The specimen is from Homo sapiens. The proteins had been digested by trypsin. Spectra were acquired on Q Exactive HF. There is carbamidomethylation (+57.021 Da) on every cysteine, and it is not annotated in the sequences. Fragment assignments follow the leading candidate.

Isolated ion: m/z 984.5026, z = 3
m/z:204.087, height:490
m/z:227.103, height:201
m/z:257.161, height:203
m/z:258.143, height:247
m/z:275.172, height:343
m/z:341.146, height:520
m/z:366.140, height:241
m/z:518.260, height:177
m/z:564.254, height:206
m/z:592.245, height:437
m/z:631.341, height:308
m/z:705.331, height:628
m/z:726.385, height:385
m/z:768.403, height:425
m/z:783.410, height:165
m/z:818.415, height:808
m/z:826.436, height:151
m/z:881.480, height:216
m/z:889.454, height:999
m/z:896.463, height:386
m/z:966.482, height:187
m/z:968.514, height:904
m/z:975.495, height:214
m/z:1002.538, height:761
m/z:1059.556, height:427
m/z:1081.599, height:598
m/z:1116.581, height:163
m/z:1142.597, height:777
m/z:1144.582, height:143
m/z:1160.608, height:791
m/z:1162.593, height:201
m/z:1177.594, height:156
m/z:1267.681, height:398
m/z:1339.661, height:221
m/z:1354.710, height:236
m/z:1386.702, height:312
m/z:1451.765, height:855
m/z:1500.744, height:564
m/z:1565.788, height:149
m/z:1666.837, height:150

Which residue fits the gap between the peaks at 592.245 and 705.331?
A difference of 113.086 is observed; it matches leucine or isoleucine (L/I), residue mass 113.084.

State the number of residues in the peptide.
28 residues long.

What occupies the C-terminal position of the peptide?
Lysine [K].

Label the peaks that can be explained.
[(275.172, "y2 +QK"), (518.260, "y4 +QD"), (631.341, "y5 +L"), (768.403, "y6 +H"), (881.480, "y7 +L"), (968.514, "y8 +S"), (1081.599, "y9 +L"), (1267.681, "y10 +W"), (1354.710, "y11 +S"), (1451.765, "y12 +P"), (726.385, "y12++"), (783.410, "y13++ +N"), (896.463, "y15++ +PE"), (975.495, "y17++ +GT"), (592.245, "b7"), (705.331, "b8 +L"), (818.415, "b9 +L"), (889.454, "b10 +A"), (1002.538, "b11 +L"), (1059.556, "b12 +G"), (1160.608, "b13 +T"), (1386.702, "b15 +PE"), (1500.744, "b16 +N"), (257.161, "y2-H2O"), (258.143, "y2-NH3"), (966.482, "y17-H2O++"), (1142.597, "b13-H2O"), (1666.837, "b18-H2O"), (564.254, "a7"), (227.103, "internal-PE"), (341.146, "internal-PEN")]

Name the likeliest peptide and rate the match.
  (-17.03)-QAAGSGHLLALGTPENPSWLSLHLQDQK: 0.99

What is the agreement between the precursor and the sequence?
Against the calculated m/z of 984.5052, the error is -2.6 ppm.

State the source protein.
Sex hormone-binding globulin (SHBG, P04278), residues 258 to 285.